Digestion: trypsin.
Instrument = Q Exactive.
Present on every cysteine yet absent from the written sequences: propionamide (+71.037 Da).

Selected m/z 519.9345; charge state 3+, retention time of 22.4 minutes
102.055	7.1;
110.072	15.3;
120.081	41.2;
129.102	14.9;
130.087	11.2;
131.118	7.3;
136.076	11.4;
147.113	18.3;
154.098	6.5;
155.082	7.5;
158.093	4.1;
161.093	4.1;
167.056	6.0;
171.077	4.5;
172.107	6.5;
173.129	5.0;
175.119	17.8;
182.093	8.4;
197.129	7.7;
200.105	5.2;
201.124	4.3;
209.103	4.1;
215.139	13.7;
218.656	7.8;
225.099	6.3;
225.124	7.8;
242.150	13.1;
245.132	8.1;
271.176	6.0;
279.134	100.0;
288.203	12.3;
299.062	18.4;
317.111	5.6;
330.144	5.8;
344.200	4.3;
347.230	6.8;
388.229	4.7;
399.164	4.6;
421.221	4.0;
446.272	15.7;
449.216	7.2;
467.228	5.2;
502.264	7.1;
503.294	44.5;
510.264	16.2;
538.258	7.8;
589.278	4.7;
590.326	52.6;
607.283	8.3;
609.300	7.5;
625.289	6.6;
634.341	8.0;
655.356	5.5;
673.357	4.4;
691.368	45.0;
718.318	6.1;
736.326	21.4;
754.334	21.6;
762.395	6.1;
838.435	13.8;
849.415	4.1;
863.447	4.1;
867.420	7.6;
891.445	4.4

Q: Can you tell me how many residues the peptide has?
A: 15 residues in total.

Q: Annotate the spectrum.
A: 175.12 = y1, 288.20 = y2, 446.27 = y4, 503.29 = y5, 590.33 = y6, 691.37 = y7, 467.23 = b4, 538.26 = b5, 625.29 = b6, 754.33 = b7, 867.42 = b8, 158.09 = y1-NH3, 271.18 = y2-NH3, 673.36 = y7-H2O, 502.26 = y10-NH3++, 225.12 = b2-H2O, 449.22 = b4-H2O, 607.28 = b6-H2O, 736.33 = b7-H2O, 849.42 = b8-H2O, 102.06 = a1, 215.14 = a2, 510.26 = a5, 173.13 = int IS-CO, 201.12 = int IS, 209.10 = int HA, 225.10 = int SH, 110.07 = immonium H

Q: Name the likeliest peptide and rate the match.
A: EISHASELTSGGTLR
Posterior probability: 99%

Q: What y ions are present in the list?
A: y1, y2, y4, y5, y6 and y7.

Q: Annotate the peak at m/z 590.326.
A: m/z 590.326, ion y6, the last 6 residues (SGGTLR), charge 1+.

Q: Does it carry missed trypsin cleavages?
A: Zero.